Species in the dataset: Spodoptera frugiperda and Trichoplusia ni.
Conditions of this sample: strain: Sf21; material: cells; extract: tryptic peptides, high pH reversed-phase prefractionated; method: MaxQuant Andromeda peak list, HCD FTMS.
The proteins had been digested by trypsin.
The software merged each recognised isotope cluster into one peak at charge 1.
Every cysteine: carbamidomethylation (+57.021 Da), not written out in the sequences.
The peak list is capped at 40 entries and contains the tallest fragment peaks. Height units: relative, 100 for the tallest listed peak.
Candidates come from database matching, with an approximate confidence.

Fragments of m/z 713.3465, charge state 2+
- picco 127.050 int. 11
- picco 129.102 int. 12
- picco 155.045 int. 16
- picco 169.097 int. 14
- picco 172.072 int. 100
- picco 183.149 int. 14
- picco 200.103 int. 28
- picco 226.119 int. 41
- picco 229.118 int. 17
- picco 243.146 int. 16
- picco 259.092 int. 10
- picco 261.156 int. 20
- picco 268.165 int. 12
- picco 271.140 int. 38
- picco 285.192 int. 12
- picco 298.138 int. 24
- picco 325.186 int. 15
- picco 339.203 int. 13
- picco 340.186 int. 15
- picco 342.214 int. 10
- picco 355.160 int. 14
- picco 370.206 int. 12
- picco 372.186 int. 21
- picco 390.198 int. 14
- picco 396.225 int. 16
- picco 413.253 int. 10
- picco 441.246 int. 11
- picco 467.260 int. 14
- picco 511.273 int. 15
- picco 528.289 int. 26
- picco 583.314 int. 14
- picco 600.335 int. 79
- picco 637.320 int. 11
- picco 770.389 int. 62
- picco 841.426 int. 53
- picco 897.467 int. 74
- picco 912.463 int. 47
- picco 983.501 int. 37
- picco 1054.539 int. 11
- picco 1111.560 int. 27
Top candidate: GNVEEPAEPIENK [very strong]
Modified residues: none
Bonds covered: 6 of 12
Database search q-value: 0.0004
Fragment assignments:
- picco 127.050 int. 11 ?
- picco 129.102 int. 12 y1-H2O
- picco 155.045 int. 16 b2-NH3
- picco 169.097 int. 14 ?
- picco 172.072 int. 100 b2
- picco 183.149 int. 14 ?
- picco 200.103 int. 28 ?
- picco 226.119 int. 41 ?
- picco 229.118 int. 17 ?
- picco 243.146 int. 16 a3
- picco 259.092 int. 10 ?
- picco 261.156 int. 20 y2
- picco 268.165 int. 12 ?
- picco 271.140 int. 38 b3
- picco 285.192 int. 12 ?
- picco 298.138 int. 24 internal EPA
- picco 325.186 int. 15 ?
- picco 339.203 int. 13 ?
- picco 340.186 int. 15 internal EPI
- picco 342.214 int. 10 ?
- picco 355.160 int. 14 ?
- picco 370.206 int. 12 ?
- picco 372.186 int. 21 y3-H2O
- picco 390.198 int. 14 y3
- picco 396.225 int. 16 ?
- picco 413.253 int. 10 ?
- picco 441.246 int. 11 ?
- picco 467.260 int. 14 ?
- picco 511.273 int. 15 ?
- picco 528.289 int. 26 ?
- picco 583.314 int. 14 y5-NH3
- picco 600.335 int. 79 y5
- picco 637.320 int. 11 internal PAEPIE
- picco 770.389 int. 62 ?
- picco 841.426 int. 53 ?
- picco 897.467 int. 74 y8
- picco 912.463 int. 47 ?
- picco 983.501 int. 37 ?
- picco 1054.539 int. 11 ?
- picco 1111.560 int. 27 ?